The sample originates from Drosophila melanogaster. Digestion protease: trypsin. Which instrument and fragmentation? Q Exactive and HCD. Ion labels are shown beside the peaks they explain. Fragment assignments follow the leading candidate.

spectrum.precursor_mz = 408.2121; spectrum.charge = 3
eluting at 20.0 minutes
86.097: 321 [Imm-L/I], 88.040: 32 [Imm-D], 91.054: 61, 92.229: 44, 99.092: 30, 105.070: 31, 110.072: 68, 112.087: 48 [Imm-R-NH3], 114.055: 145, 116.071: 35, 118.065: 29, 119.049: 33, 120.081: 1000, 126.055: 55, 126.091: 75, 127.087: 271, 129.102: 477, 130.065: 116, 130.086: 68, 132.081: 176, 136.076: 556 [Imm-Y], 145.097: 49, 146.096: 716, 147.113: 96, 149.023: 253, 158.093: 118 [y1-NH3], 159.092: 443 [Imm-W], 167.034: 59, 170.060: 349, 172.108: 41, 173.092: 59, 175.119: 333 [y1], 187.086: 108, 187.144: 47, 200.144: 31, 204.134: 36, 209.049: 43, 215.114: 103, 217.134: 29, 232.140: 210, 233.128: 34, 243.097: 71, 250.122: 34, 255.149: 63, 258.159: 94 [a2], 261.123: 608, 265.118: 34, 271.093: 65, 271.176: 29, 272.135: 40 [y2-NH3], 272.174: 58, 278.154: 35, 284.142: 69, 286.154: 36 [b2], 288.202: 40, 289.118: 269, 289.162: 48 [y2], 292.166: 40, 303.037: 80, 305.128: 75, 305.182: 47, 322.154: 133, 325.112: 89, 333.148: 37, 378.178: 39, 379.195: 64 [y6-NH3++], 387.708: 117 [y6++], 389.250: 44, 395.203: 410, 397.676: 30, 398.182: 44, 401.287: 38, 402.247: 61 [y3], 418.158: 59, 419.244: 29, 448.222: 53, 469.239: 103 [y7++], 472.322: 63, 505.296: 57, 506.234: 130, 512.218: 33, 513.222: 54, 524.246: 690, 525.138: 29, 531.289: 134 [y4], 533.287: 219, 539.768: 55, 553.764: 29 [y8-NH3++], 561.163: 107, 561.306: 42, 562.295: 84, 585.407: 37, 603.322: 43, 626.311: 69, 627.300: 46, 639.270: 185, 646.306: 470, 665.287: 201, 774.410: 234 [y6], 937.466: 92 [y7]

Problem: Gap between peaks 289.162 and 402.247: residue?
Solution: The interval measures 113.085 and matches leucine or isoleucine (L/I), residue mass 113.084.

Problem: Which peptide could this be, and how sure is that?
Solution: VWYKDELNR (confidence 98%)